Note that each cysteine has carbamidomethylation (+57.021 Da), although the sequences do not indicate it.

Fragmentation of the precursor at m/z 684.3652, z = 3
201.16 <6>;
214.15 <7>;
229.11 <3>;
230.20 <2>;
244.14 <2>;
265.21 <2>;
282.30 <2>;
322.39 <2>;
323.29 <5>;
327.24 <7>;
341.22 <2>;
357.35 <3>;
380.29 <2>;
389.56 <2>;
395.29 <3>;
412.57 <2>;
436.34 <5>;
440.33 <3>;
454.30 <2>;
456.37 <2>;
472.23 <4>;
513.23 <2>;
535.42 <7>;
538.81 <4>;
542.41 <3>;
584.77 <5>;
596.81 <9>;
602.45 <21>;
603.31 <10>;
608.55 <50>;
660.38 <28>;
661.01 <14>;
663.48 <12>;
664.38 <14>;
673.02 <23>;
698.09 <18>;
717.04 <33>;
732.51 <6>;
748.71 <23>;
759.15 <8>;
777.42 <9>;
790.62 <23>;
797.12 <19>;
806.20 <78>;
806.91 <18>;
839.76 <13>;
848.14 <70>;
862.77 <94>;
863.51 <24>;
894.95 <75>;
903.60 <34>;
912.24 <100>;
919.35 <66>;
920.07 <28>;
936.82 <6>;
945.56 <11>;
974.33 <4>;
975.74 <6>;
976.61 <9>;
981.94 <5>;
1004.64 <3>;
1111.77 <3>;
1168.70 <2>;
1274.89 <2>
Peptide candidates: {"DIQDFINEK[Label:13C(6)15N(2)]YNGAVIPAK[Label:13C(6)15N(2)]": "99%"}
Mods: a heavy SILAC label on K9 and a heavy SILAC label on K18 | Precursor error: +1.5 ppm | Intensity explained: 36% | Backbone bonds with an ion: 12 of 17 | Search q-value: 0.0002 | Organism: Staphylococcus aureus | Measured neutral mass: 2050.074 Da | Order not shown by the fragments: D1-I2, N7-E8, G12-A13, P16-K18
Fragment annotation:
| m/z | ion |
|---|---|
| 323.29 | y_3 |
| 436.34 | y_4 |
| 535.42 | y_5 |
| 663.48 | y_7 |
| 777.42 | y_8 |
| 538.81 | y_10++ |
| 660.38 | y_12++ |
| 717.04 | y_13++ |
| 790.62 | y_14++ |
| 848.14 | y_15++ |
| 912.24 | y_16++ |
| 608.55 | y_16+++ |
| 229.11 | b_2 |
| 357.35 | b_3 |
| 472.23 | b_4 |
| 732.51 | b_6 |
| 1111.77 | b_9 |
| 759.15 | b_13++ |
| 201.16 | a_2 |

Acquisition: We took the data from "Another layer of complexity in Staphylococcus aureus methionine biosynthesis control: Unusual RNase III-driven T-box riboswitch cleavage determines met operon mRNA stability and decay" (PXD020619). Organism of origin: Staphylococcus aureus subsp. aureus str. Newman. Experimental condition: strain: Newman; material: cells; medium: chemically defined medium without methionine; treatment: methionine addition after methionine deprivation; dose: 10 mM methionine. Digestion enzyme: trypsin. The fragment scans are low resolution (about ±0.5 m/z).